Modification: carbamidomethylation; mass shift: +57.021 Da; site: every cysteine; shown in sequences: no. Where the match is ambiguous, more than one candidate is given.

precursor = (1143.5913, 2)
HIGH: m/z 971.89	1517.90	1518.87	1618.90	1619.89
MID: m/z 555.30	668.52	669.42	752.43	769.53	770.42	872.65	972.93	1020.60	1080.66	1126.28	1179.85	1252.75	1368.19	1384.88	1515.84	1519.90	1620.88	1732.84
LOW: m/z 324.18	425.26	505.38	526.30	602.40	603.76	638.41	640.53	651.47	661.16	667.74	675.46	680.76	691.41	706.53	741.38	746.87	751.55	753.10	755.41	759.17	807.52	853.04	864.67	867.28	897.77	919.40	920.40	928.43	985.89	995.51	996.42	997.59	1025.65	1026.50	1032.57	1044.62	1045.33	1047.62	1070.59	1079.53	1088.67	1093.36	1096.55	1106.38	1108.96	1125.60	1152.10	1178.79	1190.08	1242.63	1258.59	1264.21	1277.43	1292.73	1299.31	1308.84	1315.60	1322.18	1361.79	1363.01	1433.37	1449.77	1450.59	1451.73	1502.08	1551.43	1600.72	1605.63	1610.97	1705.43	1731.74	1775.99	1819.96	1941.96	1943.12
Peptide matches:
1) MNVPLITPELVCLDADLGSTK [99%]
Formula: C99H168N24O33S2
Calculated monoisotopic mass: 2285.1647 Da
Cleavages seen: 10 of 20
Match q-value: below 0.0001
Peak annotations: 425.26 -> b4-NH3, 505.38 -> y5, 555.30 -> b5, 602.40 -> y6-H2O, 640.53 -> a6, 651.47 -> b6-NH3, 668.52 -> b6, 669.42 -> b6 M+1, 691.41 -> y7, 741.38 -> a7, 751.55 -> b7-H2O, 752.43 -> b7-NH3, 769.53 -> b7, 770.42 -> b7 M+1, 919.40 -> y9, 971.89 -> y18^2+, 995.51 -> b9, 1079.53 -> y10, 1080.66 -> a10, 1178.79 -> y11, 1179.85 -> a11, 1517.90 -> y14, 1518.87 -> y14 M+1, 1618.90 -> y15, 1731.74 -> y16

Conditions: Sample species: Cutibacterium granulosum DSM 20700. The protease used was trypsin. Fragmentation: CID; instrument: Orbitrap Fusion Lumos. Fragment masses are of low resolution, good to about 0.5 m/z.